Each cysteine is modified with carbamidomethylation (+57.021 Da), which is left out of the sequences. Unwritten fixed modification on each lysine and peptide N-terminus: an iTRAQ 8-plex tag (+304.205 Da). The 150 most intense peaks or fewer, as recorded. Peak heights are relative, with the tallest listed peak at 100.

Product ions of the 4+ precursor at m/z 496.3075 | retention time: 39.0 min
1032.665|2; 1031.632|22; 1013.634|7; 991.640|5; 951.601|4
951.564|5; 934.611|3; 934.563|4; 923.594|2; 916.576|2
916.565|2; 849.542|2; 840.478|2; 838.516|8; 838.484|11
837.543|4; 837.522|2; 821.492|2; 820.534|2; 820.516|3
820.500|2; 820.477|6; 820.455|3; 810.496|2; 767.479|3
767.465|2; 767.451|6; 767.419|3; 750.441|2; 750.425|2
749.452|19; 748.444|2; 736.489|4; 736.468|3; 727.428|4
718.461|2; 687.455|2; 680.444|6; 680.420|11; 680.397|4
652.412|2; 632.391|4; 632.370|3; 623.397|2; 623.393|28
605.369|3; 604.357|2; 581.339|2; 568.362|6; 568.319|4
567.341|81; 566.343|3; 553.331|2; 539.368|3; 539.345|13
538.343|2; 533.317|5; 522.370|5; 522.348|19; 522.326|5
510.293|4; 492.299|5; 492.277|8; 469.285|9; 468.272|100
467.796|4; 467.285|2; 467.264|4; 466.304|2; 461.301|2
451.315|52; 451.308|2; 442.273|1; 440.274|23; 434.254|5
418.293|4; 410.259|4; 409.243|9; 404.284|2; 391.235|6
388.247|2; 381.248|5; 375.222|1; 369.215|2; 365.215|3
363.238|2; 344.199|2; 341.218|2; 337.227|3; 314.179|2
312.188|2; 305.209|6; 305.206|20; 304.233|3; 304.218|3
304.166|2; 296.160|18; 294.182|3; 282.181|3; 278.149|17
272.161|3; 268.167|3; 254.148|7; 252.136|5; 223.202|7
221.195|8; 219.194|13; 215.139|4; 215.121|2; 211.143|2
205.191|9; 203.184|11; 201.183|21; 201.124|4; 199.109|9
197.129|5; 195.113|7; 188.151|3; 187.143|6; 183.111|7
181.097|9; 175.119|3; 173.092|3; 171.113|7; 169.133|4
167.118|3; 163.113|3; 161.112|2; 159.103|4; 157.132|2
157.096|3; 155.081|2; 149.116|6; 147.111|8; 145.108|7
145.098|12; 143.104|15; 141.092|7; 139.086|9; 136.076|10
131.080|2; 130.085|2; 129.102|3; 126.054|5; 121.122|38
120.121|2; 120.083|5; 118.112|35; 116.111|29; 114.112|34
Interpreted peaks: 451.315 [y1], 522.348 [y2], 623.393 [y3], 736.489 [y4], 837.543 [y5], 934.563 [y6], 467.796 [y6^2], 1031.632 [y7], 468.272 [b1], 567.341 [b2], 680.420 [b3], 767.451 [b4], 838.484 [b5], 951.564 [b6], 718.461 [y4-H2O], 820.516 [y5-NH3], 410.259 [y5-H2O^2], 916.565 [y6-H2O], 1013.634 [y7-H2O], 749.452 [b4-H2O], 820.477 [b5-H2O], 440.274 [a1], 539.345 [a2], 810.496 [a5], 145.098 [int(TA-CO)], 155.081 [int(TA-H2O)], 167.118 [int(PP-CO)], 173.092 [int(TA)], 183.111 [int(IS-H2O)], 187.143 [int(TL-CO)], 195.113 [int(PP)], 201.124 [int(IS)], 211.143 [int(IP)], 215.139 [int(TL)], 254.148 [int(ISA-H2O)], 272.161 [int(ISA)], 278.149 [int(PPT-H2O)], 282.181 [int(AIP)], 294.182 [int(PTL-H2O)], 296.160 [int(PPT)], 312.188 [int(PTL)], 409.243 [int(IPPT)], 136.076 [Imm-Y], 305.209 [tag ion], 114.112 [reporter], 116.111 [reporter], 118.112 [reporter], 120.121 [reporter], 121.122 [reporter]
Match: YVISAIPPTLTAK
Estimated confidence: near certain, 99%
Not ruled out: nothing close
Modifications: only the fixed ones
Elemental formula: C79[13C]14H156N20[15N]2O24
Monoisotopic mass: 1981.2073 Da
Precursor error: -3.2 ppm
Share of listed intensity explained: 62%
Bonds covered: 12 of 12
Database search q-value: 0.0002
Organism: Felis catus
Neutral mass: 1981.201 Da
Stretches of unproven order: none

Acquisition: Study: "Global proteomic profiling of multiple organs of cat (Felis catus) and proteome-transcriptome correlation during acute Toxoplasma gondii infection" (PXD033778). The origin of the sample is Felis catus. Digestion enzyme: trypsin. Spectra were acquired on TripleTOF 5600.